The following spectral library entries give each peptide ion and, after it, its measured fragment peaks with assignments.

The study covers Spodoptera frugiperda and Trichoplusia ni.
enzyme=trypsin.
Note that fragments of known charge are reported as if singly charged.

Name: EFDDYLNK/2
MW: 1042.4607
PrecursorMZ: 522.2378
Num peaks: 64
120.081 30 Imm-F
129.103 24 y1-H2O
130.087 6 y1-NH3
136.076 24 Imm-Y
147.113 18 y1
149.045 2
167.056 5
168.056 2
169.052 2
185.056 4
186.092 6
203.066 3 int. DD-CO
203.121 5
209.092 4
224.063 1
226.119 16
228.134 4 int. LN
231.062 8 int. DD
231.113 100
243.145 4 y2-H2O
244.130 15 y2-NH3
249.124 44 a2
249.155 2
259.108 31 b2-H2O
261.156 67 y2
279.098 6 int. DY
299.061 9
300.062 14
301.058 30
339.203 4
346.976 3
347.975 6
348.119 3
357.214 4 y3-NH3
361.024 3
374.133 17 b3-H2O
374.240 36 y3
391.198 2 int. YLN
392.183 4 int. DYL
394.125 21 int. DDY
417.035 4
418.037 10
443.157 11
457.719 1 y7 2+
461.170 4
471.152 6
489.162 36 b4-H2O
489.238 1
507.208 5 int. DDYL
520.280 1 y4-NH3
537.304 40 y4
588.210 5
606.222 9
624.227 4
635.316 2
652.227 3 b5-H2O
652.331 35 y5
749.340 16 y6-H2O
767.357 88 y6
777.334 2
810.337 1
811.342 1
812.337 8
914.417 9
Confidence in the match: almost certain

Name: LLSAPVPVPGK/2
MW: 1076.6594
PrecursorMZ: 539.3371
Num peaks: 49
120.081 15
129.045 2
129.102 4 y1-H2O
131.081 2
136.075 5
145.462 2
147.113 4 y1
149.045 5
169.133 14 int. PV-CO
175.119 3
185.164 9
187.072 5
197.128 14 int. PV
199.181 88 a2
201.124 5 int. LS
213.160 10
227.176 38 b2
256.129 4 int. SAP
272.171 26
281.053 4
283.048 9
283.175 4 y3-H2O
294.182 4 int. PVP
296.198 19 b3-H2O
299.061 5
300.064 12
301.058 34
301.187 98 y3
314.208 15 b3
337.191 3
339.239 4
361.025 6
367.234 6 b4-H2O
376.190 3
393.247 20 int. PVPV
417.036 10
418.037 17
422.610 4
475.225 10
497.309 82 y5
532.272 3
546.287 5
551.317 6
593.728 3
693.429 100 y7
751.361 18
764.466 12 y8
851.500 90 y9
1072.323 18
Confidence in the match: almost certain